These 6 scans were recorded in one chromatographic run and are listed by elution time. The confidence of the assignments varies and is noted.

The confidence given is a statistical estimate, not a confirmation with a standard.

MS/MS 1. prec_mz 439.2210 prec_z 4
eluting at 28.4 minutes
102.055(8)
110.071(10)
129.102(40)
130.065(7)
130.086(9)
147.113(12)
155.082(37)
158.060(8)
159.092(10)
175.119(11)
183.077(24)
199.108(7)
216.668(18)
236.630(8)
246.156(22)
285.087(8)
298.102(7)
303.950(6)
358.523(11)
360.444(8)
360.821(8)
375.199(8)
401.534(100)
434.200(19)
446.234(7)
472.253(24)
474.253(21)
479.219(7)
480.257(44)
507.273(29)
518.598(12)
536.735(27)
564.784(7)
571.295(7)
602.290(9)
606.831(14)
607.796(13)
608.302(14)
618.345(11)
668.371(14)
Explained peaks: 147.113 y1; 618.345 y5; 606.831 y10^2; 480.257 y12^3; 360.444 y12^4; 518.598 y13^3; 129.102 y1-18; 130.086 y1-17; 183.077 b2-18; 298.102 b3-18; 102.055 a1; 110.071 H immonium
Proposed peptide: EADPEHEKTVEDKVK
Chance of being right: 0.90
Could also be: none
Molecular formula: C74H120N20O29
Error: +1.1 ppm
Explained intensity: 30%
Backbone bonds with an ion: 5 of 14
Species: Mus musculus
Residues the ladder does not order: E1-A2, P4-E5, H6-V10, E11-V14

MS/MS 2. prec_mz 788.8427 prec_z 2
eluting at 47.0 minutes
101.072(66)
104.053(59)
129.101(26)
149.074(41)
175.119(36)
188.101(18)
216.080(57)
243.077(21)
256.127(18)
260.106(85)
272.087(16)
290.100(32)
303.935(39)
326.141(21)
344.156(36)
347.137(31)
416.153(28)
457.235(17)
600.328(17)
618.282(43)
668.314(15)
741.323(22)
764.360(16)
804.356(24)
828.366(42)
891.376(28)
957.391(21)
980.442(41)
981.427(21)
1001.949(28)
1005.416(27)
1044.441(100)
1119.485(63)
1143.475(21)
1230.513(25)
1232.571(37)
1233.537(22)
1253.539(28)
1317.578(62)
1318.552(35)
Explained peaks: 175.119 y1; 741.323 y6; 828.366 y7; 957.391 y8; 1044.441 y9; 1317.578 y12; 260.106 b2; 347.137 b3; 980.442 y9-64; 243.077 b2-17; 416.153 b4-18; 101.072 Q immonium; 104.053 M immonium
Proposed peptide: MQSSVSESSFQM[Oxidation]GR
Chance of being right: 0.99
Could also be: none
Molecular formula: C62H101N19O25S2
Error: +3.2 ppm
Explained intensity: 44%
Backbone bonds with an ion: 7 of 13
Species: Mus musculus
Residues the ladder does not order: M1-Q2, S4-V5, S9-G13
Probable co-eluting peptide: NTQINNSWGQEER, 2+, precursor 788.37. Ions: 344.156 b3; 618.282 y5; 1119.485 y9; 1232.571 y10

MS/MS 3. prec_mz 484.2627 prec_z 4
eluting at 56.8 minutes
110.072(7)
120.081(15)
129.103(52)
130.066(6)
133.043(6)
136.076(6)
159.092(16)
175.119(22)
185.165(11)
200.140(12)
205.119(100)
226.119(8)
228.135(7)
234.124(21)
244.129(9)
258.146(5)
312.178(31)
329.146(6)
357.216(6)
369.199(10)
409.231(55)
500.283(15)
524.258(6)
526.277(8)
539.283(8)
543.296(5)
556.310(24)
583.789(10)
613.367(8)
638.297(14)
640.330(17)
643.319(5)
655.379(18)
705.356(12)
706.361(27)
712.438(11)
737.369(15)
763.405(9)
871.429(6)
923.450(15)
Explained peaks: 175.119 y1; 312.178 y2; 409.231 y3; 205.119 y3^2; 524.258 y4; 638.297 y5; 737.369 y6; 923.450 y7; 526.277 y8^2; 583.789 y9^2; 640.330 y10^2; 556.310 b5; 655.379 b6; 763.405 b13^2; 539.283 b5-17; 200.140 int. VQ-28; 228.135 int. VQ; 244.129 int. DK; 329.146 int. QEA; 357.216 int. LDK; 543.296 int. LDKW; 110.072 H immonium; 159.092 W immonium
Proposed peptide: KVQEAVLDKWVNDPHR
Chance of being right: 0.99
Could also be: none
Molecular formula: C86H136N26O25
Error: +2.4 ppm
Explained intensity: 65%
Backbone bonds with an ion: 11 of 15
Species: Mus musculus
Residues the ladder does not order: K1-A5

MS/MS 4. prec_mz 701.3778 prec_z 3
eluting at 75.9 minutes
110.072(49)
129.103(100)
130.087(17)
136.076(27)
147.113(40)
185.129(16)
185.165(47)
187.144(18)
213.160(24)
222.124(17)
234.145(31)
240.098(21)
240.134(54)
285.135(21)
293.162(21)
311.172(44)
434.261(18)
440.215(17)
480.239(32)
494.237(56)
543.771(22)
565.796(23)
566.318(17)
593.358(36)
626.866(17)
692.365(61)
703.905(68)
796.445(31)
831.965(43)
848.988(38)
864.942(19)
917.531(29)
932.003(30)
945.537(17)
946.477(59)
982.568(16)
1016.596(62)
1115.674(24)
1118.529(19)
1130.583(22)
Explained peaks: 147.113 y1; 234.145 y2; 434.261 y4; 917.531 y8; 1016.596 y9; 1115.674 y10; 626.866 y11^2; 703.905 y13^2; 796.445 y15^2; 831.965 y16^2; 932.003 y18^2; 240.134 b2; 311.172 b3; 440.215 b4; 494.237 b10^2; 543.771 b11^2; 129.103 y1-18; 130.087 y1-17; 222.124 b2-18; 293.162 b3-18; 110.072 H immonium
Proposed peptide: [Gln->pyro-Glu]-QKAEAGQPGHVVELQLSLSK
Chance of being right: 0.99
Could also be: none
Molecular formula: C92H152N26O30
Error: -2.5 ppm
Explained intensity: 60%
Backbone bonds with an ion: 12 of 19
Species: Mus musculus
Residues the ladder does not order: Q1-K2, G6-Q7, P8-G9, E13-L16, S17-L18

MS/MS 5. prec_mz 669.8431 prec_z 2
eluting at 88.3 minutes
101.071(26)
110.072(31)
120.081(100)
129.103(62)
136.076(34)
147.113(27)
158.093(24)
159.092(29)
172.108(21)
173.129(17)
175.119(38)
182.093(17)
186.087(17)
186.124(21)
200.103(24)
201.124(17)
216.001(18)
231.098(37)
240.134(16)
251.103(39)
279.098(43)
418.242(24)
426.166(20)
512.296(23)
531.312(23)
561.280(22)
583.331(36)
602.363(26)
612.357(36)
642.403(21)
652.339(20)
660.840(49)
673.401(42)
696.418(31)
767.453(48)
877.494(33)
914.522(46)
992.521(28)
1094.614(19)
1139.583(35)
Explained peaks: 175.119 y1; 418.242 y4; 602.363 y6; 673.401 y7; 877.494 y9; 992.521 y10; 1139.583 y11; 200.103 b2; 158.093 y1-17; 182.093 b2-18; 101.071 a1; 172.108 a2; 660.840 parent-18^2; 120.081 F immonium
Proposed peptide: QAFDGFAALGVSR
Chance of being right: 0.99
Could also be: none
Molecular formula: C60H91N17O18
Error: -0.9 ppm
Explained intensity: 39%
Backbone bonds with an ion: 7 of 12
Species: Mus musculus
Residues the ladder does not order: Q1-A2, G5-F6, A8-L9, G10-S12

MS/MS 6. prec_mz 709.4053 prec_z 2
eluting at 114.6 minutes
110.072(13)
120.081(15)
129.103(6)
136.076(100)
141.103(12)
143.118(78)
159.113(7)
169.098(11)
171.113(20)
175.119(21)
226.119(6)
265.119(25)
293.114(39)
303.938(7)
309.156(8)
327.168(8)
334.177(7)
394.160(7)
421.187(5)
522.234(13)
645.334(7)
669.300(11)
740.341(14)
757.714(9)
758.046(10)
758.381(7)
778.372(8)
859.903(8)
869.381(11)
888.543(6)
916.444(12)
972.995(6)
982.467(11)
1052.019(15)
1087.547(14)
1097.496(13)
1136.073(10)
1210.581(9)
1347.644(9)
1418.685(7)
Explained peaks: 175.119 y1; 888.543 y7; 758.381 b7; 169.098 b2-18; 159.113 a2
Proposed peptide: SVETLLDLIMKR
Chance of being right: 0.65
Could also be: none
Probable co-eluting peptide: GIYETPAGTILYHAHLDIEAFTMDR, 4+, precursor 709.35. Ions: 171.113 b2; 334.177 b3; 421.187 y3; 522.234 y4; 669.300 y5; 740.341 y6; 869.381 y7; 982.467 y8; 1097.496 y9; 1210.581 y10; 1347.644 y11

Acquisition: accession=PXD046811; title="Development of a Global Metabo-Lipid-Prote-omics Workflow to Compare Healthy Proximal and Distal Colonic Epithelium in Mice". Sample organism: Mus musculus. Conditions of this sample: genotype: wild type; health: healthy. Digestion enzyme: trypsin. Tandem mass spectra were obtained on Q Exactive HF-X by means of HCD fragmentation.